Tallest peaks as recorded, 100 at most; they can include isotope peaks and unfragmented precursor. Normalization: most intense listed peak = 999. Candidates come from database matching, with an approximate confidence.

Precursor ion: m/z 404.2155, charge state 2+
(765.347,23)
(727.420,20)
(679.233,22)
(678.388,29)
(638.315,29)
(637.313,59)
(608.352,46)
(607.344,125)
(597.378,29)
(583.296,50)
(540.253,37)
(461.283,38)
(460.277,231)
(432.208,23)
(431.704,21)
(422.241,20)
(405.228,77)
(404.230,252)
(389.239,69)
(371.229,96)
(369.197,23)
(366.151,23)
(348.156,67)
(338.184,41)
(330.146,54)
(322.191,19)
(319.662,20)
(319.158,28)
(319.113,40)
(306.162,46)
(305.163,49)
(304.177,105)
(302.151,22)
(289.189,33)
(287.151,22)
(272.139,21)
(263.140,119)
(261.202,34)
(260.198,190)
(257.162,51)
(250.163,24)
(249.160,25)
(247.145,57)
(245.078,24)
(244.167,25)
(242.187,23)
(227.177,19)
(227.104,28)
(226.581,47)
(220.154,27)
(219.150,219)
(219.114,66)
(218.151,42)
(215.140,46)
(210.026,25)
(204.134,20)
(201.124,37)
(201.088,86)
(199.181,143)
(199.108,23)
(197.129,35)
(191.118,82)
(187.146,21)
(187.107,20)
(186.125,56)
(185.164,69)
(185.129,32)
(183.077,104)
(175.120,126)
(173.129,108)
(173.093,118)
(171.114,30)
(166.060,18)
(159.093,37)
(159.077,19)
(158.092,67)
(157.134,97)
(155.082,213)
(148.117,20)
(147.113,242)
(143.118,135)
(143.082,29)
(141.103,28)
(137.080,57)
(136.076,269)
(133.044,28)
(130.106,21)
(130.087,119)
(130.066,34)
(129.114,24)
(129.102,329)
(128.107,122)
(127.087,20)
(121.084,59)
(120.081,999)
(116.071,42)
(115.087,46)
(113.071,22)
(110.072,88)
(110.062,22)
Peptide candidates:
1. EAFAELK 99%
Formula: C37H58N8O12 | Theoretical neutral mass: 806.4174 Da | Intensity explained: 44% | Cleavages seen: 6 of 6 | Observed mass: 806.416 Da | Specificity: one end was not made by the enzyme
Assignments: 120.081 imm. F, 121.084 imm. F isotope, 129.102 y1-H2O, 130.087 y1-NH3, 147.113 y1, 148.117 y1 isotope, 173.093 a2, 183.077 b2-H2O, 201.088 b2, 242.187 y2-H2O, 260.198 y2, 261.202 y2 isotope, 304.177 y5++, 330.146 b3-H2O, 348.156 b3, 371.229 y3-H2O, 389.239 y3, 460.277 y4, 461.283 y4 isotope, 607.344 y5, 608.352 y5 isotope, 678.388 y6

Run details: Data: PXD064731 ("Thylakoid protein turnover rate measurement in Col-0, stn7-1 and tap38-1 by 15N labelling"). Sampled organism(s): Arabidopsis thaliana. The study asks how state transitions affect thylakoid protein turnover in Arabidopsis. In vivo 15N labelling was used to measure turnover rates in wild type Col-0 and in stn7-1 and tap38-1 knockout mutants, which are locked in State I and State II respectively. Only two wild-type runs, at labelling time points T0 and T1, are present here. Recorded for this sample: strain: Col-0; genotype: wild type; treatment: 15N metabolic labelling. Enzyme used for proteolysis: trypsin. Setup: Orbitrap Exploris 240, HCD.